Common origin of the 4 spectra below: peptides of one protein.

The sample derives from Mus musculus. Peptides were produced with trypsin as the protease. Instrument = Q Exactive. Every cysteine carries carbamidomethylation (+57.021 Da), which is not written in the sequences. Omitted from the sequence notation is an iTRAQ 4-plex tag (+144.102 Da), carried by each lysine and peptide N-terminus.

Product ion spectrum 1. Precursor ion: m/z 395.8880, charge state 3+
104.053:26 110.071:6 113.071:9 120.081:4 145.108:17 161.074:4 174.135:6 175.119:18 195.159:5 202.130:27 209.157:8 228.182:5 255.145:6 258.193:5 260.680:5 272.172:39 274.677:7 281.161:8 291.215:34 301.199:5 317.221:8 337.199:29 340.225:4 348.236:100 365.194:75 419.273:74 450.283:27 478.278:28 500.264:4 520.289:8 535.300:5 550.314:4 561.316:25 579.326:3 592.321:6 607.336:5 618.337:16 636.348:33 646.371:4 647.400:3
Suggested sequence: GYLTGMAGK - 0.99
Matched peaks:
m/z 104.053: imm. M
m/z 145.108: cleaved tag
m/z 174.135: a1
m/z 202.130: b1
m/z 291.215: y1
m/z 337.199: a2
m/z 348.236: y2
m/z 365.194: b2
m/z 419.273: y3
m/z 450.283: a3
m/z 478.278: b3
m/z 550.314: y4
m/z 561.316: b4-H2O
m/z 579.326: b4
m/z 607.336: y5
m/z 618.337: b5-H2O
m/z 636.348: b5

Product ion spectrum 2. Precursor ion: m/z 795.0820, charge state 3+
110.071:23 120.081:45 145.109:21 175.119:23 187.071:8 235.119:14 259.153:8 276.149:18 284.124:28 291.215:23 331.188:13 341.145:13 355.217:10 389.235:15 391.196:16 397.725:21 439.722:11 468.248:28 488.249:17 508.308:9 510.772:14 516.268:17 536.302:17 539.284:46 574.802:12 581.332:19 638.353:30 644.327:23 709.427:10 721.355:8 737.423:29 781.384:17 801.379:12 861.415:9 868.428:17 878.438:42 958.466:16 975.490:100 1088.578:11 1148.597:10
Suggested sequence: WHLGVGPEGAFLPPHQGFHR - 0.99
Matched peaks:
m/z 110.071: imm. H
m/z 120.081: imm. F
m/z 145.109: cleaved tag
m/z 175.119: y1
m/z 187.071: internal-EG
m/z 235.119: internal-PH
m/z 284.124: internal-GPE
m/z 331.188: b1
m/z 341.145: internal-GPEG
m/z 391.196: y6++
m/z 397.725: b6++
m/z 439.722: y7++
m/z 468.248: b2
m/z 488.249: y8++
m/z 510.772: b8++
m/z 516.268: y4
m/z 539.284: b9++
m/z 574.802: b10++
m/z 581.332: b3
m/z 638.353: b4
m/z 644.327: y5
m/z 709.427: a5
m/z 737.423: b5
m/z 781.384: y6
m/z 861.415: y7-NH3
m/z 878.438: y7
m/z 958.466: y8-NH3
m/z 975.490: y8
m/z 1088.578: y9
m/z 1148.597: b10

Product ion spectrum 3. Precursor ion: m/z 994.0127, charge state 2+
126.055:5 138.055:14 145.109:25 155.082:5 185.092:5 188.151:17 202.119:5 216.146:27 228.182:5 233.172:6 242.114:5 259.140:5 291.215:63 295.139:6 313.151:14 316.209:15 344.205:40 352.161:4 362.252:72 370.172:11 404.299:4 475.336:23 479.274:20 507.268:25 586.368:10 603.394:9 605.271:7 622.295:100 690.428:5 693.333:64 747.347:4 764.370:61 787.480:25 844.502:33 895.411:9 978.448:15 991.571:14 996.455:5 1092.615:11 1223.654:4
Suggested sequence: AQYDAAMTFGPSQIAK - 0.99
Matched peaks:
m/z 145.109: cleaved tag
m/z 155.082: internal-GP
m/z 185.092: internal-PS
m/z 188.151: a1
m/z 216.146: b1
m/z 242.114: internal-GPS
m/z 291.215: y1
m/z 295.139: internal-PSQ-H2O
m/z 313.151: internal-PSQ
m/z 316.209: a2
m/z 344.205: b2
m/z 362.252: y2
m/z 370.172: internal-GPSQ
m/z 475.336: y3
m/z 479.274: a3
m/z 507.268: b3
m/z 586.368: y4-NH3
m/z 603.394: y4
m/z 605.271: b4-NH3
m/z 622.295: b4
m/z 690.428: y5
m/z 693.333: b5
m/z 747.347: b6-NH3
m/z 764.370: b6
m/z 787.480: y6
m/z 844.502: y7
m/z 895.411: b7
m/z 978.448: b8-H2O
m/z 991.571: y8
m/z 996.455: b8
m/z 1092.615: y9
m/z 1223.654: y10

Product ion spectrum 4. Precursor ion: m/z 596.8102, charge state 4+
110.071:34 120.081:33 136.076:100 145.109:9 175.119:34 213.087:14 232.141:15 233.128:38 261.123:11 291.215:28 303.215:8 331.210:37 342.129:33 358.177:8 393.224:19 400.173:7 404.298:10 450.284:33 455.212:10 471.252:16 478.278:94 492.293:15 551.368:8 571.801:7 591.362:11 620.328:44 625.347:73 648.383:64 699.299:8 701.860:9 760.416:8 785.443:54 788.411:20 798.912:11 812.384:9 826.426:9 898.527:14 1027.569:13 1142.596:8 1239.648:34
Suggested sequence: SVFFYPPYPDEIHGVFAVR - 0.99
Matched peaks:
m/z 110.071: imm. H
m/z 120.081: imm. F
m/z 136.076: imm. Y
m/z 145.109: cleaved tag
m/z 175.119: y1
m/z 213.087: internal-PD
m/z 232.141: b1
m/z 233.128: internal-YP-CO
m/z 261.123: internal-YP
m/z 303.215: a2
m/z 331.210: b2
m/z 342.129: internal-PDE
m/z 358.177: internal-YPP
m/z 393.224: y7++
m/z 450.284: a3
m/z 455.212: internal-PDEI
m/z 478.278: b3
m/z 492.293: y4
m/z 571.801: y10++
m/z 591.362: y5
m/z 620.328: y11++
m/z 625.347: b4
m/z 648.383: y6
m/z 699.299: internal-PPYPDE
m/z 701.860: y12++
m/z 760.416: a5
m/z 785.443: y7
m/z 788.411: b5
m/z 798.912: y14++
m/z 898.527: y8
m/z 1027.569: y9
m/z 1142.596: y10
m/z 1239.648: y11

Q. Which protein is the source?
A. Arylsulfatase A (Arsa, P50428).

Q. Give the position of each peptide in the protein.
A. GYLTGMAGK (114-122), WHLGVGPEGAFLPPHQGFHR (123-142), SVFFYPPYPDEIHGVFAVR (371-389), AQYDAAMTFGPSQIAK (463-478).

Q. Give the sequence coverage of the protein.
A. The coverage comes to 64 of 506 residues, or 13%.